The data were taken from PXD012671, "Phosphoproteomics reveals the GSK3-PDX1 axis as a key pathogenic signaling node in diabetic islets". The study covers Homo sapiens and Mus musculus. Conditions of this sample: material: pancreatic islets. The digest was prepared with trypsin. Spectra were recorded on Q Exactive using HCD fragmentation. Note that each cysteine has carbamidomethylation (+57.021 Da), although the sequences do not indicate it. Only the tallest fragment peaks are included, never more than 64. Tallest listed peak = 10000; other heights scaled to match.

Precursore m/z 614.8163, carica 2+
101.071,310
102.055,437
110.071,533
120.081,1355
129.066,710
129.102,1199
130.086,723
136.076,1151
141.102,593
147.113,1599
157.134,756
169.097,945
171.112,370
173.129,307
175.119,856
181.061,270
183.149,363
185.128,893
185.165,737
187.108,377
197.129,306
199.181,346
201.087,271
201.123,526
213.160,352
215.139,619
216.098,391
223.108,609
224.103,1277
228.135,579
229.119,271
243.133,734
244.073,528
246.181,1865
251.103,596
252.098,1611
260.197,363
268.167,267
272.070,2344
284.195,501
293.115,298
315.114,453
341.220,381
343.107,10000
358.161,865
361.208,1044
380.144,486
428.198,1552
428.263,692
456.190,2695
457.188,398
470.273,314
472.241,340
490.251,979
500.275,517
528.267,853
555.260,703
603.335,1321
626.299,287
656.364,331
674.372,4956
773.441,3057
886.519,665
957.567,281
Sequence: [Gln->pyro-Glu]-QCALVALEDVK, 0.99
Error: +0.9 ppm | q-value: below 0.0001 | Measured neutral mass: 1227.618 Da | Order not shown by the fragments: Q1-C2
Identified fragments: 101.071 -> imm Q | 102.055 -> imm E | 129.102 -> y1-H2O | 130.086 -> y1-NH3 | 147.113 -> y1 | 157.134 -> int AL-CO | 171.112 -> int VA | 185.128 -> int AL | 185.165 -> int LV-CO | 213.160 -> int LV | 215.139 -> int LE-CO | 243.133 -> int LE | 244.073 -> a2 | 246.181 -> y2 | 272.070 -> b2 | 284.195 -> int ALV | 315.114 -> a3 | 343.107 -> b3 | 358.161 -> int LED | 361.208 -> y3 | 428.198 -> a4 | 456.190 -> b4 | 472.241 -> y4-H2O | 490.251 -> y4 | 555.260 -> b5 | 603.335 -> y5 | 626.299 -> b6 | 656.364 -> y6-H2O | 674.372 -> y6 | 773.441 -> y7 | 886.519 -> y8 | 957.567 -> y9